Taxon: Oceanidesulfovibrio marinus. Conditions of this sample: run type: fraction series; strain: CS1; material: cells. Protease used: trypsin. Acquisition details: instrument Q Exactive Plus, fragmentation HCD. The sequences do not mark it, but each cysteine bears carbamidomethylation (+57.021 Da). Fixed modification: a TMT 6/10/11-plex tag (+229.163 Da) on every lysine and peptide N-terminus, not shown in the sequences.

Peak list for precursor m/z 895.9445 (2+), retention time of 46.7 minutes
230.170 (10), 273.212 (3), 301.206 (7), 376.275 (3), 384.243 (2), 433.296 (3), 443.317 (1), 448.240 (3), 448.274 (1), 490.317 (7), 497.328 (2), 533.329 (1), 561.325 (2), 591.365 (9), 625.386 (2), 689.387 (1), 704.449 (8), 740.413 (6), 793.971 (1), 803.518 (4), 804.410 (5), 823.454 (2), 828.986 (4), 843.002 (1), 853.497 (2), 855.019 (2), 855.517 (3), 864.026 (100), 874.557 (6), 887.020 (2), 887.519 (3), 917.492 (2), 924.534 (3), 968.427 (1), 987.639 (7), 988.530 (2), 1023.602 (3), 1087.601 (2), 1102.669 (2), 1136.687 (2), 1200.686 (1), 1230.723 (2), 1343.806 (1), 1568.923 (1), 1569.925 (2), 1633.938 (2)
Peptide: AFFIDTSLCTACR
Confidence: 90%
Mods: only the fixed ones
Molecular formula: C75[13C]4H124N19[15N]O23S2
Monoisotopic mass: 1789.8694 Da
Mass error: +2.8 ppm
Share of listed intensity explained: 10%
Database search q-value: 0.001
Species: Oceanidesulfovibrio marinus
Stretches of unproven order: F3-D5, T6-R13
Fragment assignments: y8 (968.427) | b1 (301.206) | b2 (448.274) | b5 (823.454) | a1 (273.212) | intact tag (230.170)
Probable second peptide in the scan: AM[Oxidation]LQDIAVLTGGK (2+, m/z 896.03): y1 (376.275) | y2 (433.296) | b2 (448.240) | y3 (490.317) | b3 (561.325) | y4 (591.365) | b4 (689.387) | y5 (704.449) | y6 (803.518) | b5 (804.410) | y7 (874.557) | b6 (917.492) | y8 (987.639) | b7 (988.530) | b8 (1087.601) | y9 (1102.669) | b9 (1200.686) | y10 (1230.723) | y11 (1343.806)